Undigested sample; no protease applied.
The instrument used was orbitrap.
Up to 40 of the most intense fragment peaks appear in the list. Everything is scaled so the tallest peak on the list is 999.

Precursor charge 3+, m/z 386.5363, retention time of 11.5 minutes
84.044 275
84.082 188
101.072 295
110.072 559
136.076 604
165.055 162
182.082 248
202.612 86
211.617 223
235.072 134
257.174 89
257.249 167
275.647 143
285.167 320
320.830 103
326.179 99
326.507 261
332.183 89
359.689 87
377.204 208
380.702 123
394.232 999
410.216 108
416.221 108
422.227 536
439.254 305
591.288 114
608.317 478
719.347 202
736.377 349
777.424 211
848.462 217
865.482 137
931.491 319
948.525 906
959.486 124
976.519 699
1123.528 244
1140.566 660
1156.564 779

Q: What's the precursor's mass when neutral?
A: Take the m/z, subtract 1.00728, multiply what remains by 3, and you get 1156.587 Da.

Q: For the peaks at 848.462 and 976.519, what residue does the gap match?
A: Gap 128.057: glutamine (Q), residue mass 128.059.

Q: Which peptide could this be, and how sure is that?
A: RQHQARAQY 99%

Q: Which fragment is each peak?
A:
182.08  y1
608.32  y5
736.38  y6
285.17  b2
422.23  b3
211.62  b3^2
275.65  b4^2
777.42  b6
848.46  b7
976.52  b8
591.29  y5-NH3
719.35  y6-NH3
202.61  b3-H2O^2
380.70  b6-NH3^2
416.22  b7-NH3^2
959.49  b8-NH3
257.17  a2
394.23  a3
948.53  a8
84.04  Q-NH3 immonium
101.07  Q immonium
110.07  H immonium
136.08  Y immonium

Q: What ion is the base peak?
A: The peak at m/z 394.232 belongs to a3, i.e. the first 3 residues (RQH), charge 1+, minus CO.

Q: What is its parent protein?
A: ATPase family AAA domain-containing protein 3A (ATAD3A, Q9NVI7), residues 124 to 132 (other genes whose proteins hold it: 1).

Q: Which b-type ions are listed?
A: b2, b3, b4, b6, b7 and b8.